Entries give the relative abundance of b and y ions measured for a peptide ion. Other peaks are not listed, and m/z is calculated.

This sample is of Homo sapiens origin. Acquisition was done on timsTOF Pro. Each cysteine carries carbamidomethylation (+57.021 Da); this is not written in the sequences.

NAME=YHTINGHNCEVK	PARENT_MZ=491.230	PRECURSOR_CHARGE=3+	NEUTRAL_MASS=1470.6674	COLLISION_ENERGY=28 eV
              peak_mz    relative abundance            annotation
              246.181                  35.3                    y2
              268.131                   8.1                 y4 2+
              301.130                  70.6                    b2
              375.224                  19.1                    y3
              393.682                  50.7                 y6 2+
              402.177                  23.5                    b3
              412.196                  47.1                 b7 2+
              422.193                  38.2                 y7 2+
              469.217                  64.0                 b8 2+
              479.214                  57.4                 y8 2+
              515.261                  30.2                    b4
              535.254                   7.4                    y4
              535.756                  45.6                 y9 2+
              549.233                  39.7                 b9 2+
              586.280                  72.8                y10 2+
              613.754                  45.6                b10 2+
              629.304                  10.3                    b5
              649.297                 100.0                    y5
              654.809                  47.1                y11 2+
              663.288                  61.0                b11 2+
              686.326                  41.9                    b6
              786.356                   8.8                    y6
              823.385                   8.1                    b7
              843.378                   8.8                    y7
              957.421                  36.8                    y8
             1171.552                  31.6                   y10
END

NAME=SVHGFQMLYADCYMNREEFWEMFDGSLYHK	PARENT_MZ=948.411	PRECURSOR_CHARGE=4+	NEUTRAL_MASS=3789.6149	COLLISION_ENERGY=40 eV
              peak_mz    relative abundance            annotation
              284.172                  62.2                    y2
              324.167                  56.3                    b3
              381.188                  42.7                    b4
              394.181                  38.8                 b7 2+
              410.203                  59.2                 y7 2+
              447.235                  45.6                    y3
              483.738                  40.8                 y8 2+
              528.257                  24.3                    b5
              532.255                  59.2                 b9 2+
              549.258                  88.3                 y9 2+
              560.319                  65.0                    y4
              613.779                 100.0                y10 2+
              647.351                   9.7                    y5
              656.315                  10.7                    b6
              704.373                  25.2                    y6
              705.302                  26.2                b12 2+
              706.819                  42.7                y11 2+
              780.353                  30.1                y12 2+
              786.834                  46.6                b13 2+
              787.356                  26.2                    b7
              819.400                  41.7                    y7
              900.440                  54.3                    b8
              966.468                  40.8                    y8
             1063.503                   9.7                    b9
             1097.508                  21.4                    y9
             1109.988                  25.2                y17 2+
             1116.469                  38.8                b18 2+
             1190.003                  58.3                b19 2+
             1191.520                  35.0                y18 2+
             1226.551                  10.7                   y10
             1271.535                  21.4                y19 2+
             1283.043                  40.8                b20 2+
             1329.048                  41.7                y20 2+
             1347.564                   9.7                b21 2+
             1364.567                  24.3                y21 2+
             1412.630                  11.7                   y11
             1413.084                  33.0                b22 2+
             1446.099                  26.2                y22 2+
END

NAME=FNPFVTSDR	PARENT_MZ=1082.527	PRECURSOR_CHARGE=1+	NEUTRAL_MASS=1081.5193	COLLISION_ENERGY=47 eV
              peak_mz    relative abundance            annotation
              262.119                 100.0                    b2
              478.226                  58.9                    y4
              506.240                  82.1                    b4
              605.308                  66.1                    b5
              706.356                  62.5                    b6
              821.415                  58.9                    y7
END

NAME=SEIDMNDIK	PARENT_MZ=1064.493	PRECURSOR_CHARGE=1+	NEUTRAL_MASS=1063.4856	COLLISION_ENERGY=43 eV
              peak_mz    relative abundance            annotation
              330.166                   9.9                    b3
              375.224                  30.7                    y3
              445.193                  47.5                    b4
              489.267                  47.5                    y4
              576.233                  41.6                    b5
              620.307                  49.5                    y5
              690.276                  46.5                    b6
              735.334                  22.8                    y6
              805.303                 100.0                    b7
              848.418                  20.8                    y7
              918.387                  22.8                    b8
END